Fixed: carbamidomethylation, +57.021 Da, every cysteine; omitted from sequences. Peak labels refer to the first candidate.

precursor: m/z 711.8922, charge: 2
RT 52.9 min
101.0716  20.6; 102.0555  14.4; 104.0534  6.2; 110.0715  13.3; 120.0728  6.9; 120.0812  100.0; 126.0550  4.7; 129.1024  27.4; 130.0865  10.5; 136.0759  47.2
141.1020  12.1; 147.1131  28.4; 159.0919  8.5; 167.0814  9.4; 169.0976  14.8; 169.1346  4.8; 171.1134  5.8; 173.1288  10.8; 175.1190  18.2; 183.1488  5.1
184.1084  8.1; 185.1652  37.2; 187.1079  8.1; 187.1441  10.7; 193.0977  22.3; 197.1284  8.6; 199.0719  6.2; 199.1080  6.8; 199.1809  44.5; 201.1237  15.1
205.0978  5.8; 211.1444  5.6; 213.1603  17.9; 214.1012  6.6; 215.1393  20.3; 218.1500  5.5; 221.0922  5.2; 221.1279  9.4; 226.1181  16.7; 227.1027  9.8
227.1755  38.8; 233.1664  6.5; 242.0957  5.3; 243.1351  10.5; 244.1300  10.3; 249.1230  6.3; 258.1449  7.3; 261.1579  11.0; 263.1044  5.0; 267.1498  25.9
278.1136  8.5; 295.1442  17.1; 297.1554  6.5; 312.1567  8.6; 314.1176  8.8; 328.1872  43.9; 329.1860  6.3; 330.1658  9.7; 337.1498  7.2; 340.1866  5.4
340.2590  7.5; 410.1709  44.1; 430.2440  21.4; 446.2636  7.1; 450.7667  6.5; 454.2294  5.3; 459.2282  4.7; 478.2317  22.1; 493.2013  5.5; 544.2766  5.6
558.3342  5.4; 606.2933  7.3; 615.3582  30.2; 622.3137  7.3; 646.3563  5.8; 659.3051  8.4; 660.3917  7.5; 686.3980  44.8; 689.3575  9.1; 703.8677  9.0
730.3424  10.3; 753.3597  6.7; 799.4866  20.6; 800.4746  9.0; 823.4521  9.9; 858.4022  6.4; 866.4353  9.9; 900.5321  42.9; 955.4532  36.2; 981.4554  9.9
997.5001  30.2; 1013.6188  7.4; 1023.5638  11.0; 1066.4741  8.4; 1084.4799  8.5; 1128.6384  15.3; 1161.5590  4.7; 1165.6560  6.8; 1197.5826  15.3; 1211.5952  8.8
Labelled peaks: y1 175.1190; y4 430.2440; y5 558.3342; y6 615.3582; y7 686.3980; y8 799.4866; y9 900.5321; y9 2+ 450.7667; y10 1013.6188; y11 1128.6384; b2 295.1442; b3 410.1709; b5-H2O 606.2933; a2 267.1498; int. DIT-H2O 312.1567; int. DIT 330.1658; immonium F 120.0812
Rank 1: FFDITIAGKPTGR (confidence 99%)
Elemental formula: C66H103N17O18 | Theoretical neutral mass: 1421.7667 Da | Share of listed intensity explained: 30% | Bond coverage: 9 of 12 | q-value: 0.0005 | Measured neutral mass: 1421.770 Da

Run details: Protein digestion was performed with trypsin. The data were collected using HCD fragmentation.